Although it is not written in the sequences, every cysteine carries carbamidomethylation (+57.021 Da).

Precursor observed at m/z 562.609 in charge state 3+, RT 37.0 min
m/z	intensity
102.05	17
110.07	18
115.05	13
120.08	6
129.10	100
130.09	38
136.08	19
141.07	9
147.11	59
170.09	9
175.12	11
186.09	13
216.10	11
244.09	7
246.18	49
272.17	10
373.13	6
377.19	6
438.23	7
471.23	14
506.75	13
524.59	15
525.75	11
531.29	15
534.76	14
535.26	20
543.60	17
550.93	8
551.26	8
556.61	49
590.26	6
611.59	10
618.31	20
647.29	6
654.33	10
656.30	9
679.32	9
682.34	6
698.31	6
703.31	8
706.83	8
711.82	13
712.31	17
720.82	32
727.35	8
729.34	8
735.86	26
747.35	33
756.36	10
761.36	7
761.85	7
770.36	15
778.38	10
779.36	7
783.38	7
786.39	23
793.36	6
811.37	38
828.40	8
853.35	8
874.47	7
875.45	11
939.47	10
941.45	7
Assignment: GGTYRFEKENEEVK
Chance of being right: 99%
Alternative assignments: none close
Calculated mass: 1684.8057 Da; Bond coverage: 12 of 13; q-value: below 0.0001; Neutral mass: 1684.805 Da; Order not shown by the fragments: N10-E11
Fragment matches:
102.05	17	imm(E)
110.07	18	?
115.05	13	b(2)
120.08	6	imm(F)
129.10	100	y(1)-H2O
130.09	38	y(1)-NH3
136.08	19	imm(Y)
141.07	9	?
147.11	59	y(1)
170.09	9	?
175.12	11	?
186.09	13	?
216.10	11	b(3)
244.09	7	EN internal
246.18	49	y(2)
272.17	10	?
373.13	6	ENE internal
377.19	6	?
438.23	7	y(7)++
471.23	14	?
506.75	13	?
524.59	15	y(12)+++
525.75	11	b(9)-H2O++
531.29	15	?
534.76	14	b(9)++
535.26	20	b(5)
543.60	17	y(13)+++
550.93	8	?
551.26	8	?
556.61	49	parent-H2O+++
590.26	6	?
611.59	10	?
618.31	20	y(5)
647.29	6	b(11)-H2O++
654.33	10	y(10)++
656.30	9	b(11)++
679.32	9	?
682.34	6	b(6)
698.31	6	?
703.31	8	?
706.83	8	?
711.82	13	b(12)-H2O++
712.31	17	b(12)-NH3++
720.82	32	b(12)++
727.35	8	y(11)-NH3++
729.34	8	y(6)-H2O
735.86	26	y(11)++
747.35	33	y(6)
756.36	10	?
761.36	7	b(13)-H2O++
761.85	7	b(13)-NH3++
770.36	15	b(13)++
778.38	10	?
779.36	7	?
783.38	7	a(7)
786.39	23	y(12)++
793.36	6	b(7)-H2O
811.37	38	b(7)
828.40	8	?
853.35	8	?
874.47	7	?
875.45	11	y(7)
939.47	10	b(8)
941.45	7	?

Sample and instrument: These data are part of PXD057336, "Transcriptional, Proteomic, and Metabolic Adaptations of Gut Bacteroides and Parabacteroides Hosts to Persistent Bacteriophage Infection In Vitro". Enzyme: trypsin. The spectra come from Orbitrap Exploris 480, and fragmentation was by HCD.